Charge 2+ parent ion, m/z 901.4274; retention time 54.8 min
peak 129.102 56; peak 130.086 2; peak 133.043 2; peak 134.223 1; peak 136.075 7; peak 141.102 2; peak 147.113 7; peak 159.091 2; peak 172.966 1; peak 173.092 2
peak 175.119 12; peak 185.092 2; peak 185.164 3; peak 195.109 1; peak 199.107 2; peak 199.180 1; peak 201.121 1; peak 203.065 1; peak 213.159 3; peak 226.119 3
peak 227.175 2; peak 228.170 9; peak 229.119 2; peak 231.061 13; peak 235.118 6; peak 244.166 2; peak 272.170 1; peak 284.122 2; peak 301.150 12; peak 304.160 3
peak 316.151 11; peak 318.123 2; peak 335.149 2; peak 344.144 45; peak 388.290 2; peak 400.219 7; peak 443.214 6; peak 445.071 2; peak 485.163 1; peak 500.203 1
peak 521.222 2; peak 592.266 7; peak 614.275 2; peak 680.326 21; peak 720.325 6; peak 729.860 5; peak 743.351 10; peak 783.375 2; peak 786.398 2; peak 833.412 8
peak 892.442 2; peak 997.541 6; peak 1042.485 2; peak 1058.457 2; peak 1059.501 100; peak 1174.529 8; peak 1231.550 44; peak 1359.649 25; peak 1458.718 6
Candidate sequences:
#1 DDIVKGDPELQAWC(+57.02)R	99%
Elemental formula: C77H120N22O26S | Matched intensity: 75% | Bonds covered: 11 of 14 | Source protein: Polyunsaturated fatty acid lipoxygenase ALOX12 (ALOX12, P18054) | Taxon: Homo sapiens | Neutral mass: 1800.840 Da | Order not shown by the fragments: P8-E9, A12-W13
Interpreted peaks: 133.043 (immonium C(cam)), 159.091 (immonium W), 175.119 (y1), 185.164 (int IV-CO), 203.065 (a2), 213.159 (int IV), 228.170 (int VK), 229.119 (int DI), 231.061 (b2), 301.150 (int KGD), 316.151 (a3), 318.123 (y2-NH3), 335.149 (y2), 344.144 (b3), 400.219 (int VKGD), 443.214 (b4), 592.266 (y4), 680.326 (y11++), 720.325 (y5), 729.860 (y12++), 743.351 (b7), 786.398 (y13++), 833.412 (y6), 1042.485 (y8-NH3), 1059.501 (y8), 1174.529 (y9), 1231.550 (y10), 1359.649 (y11), 1458.718 (y12)

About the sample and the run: This one is from Homo sapiens. Sample details: clinical group: rheumatoid arthritis; material: CD56+ NK cells; method: LC-MS/MS Q Exactive. Protease used: trypsin. Method used for fragmentation: HCD.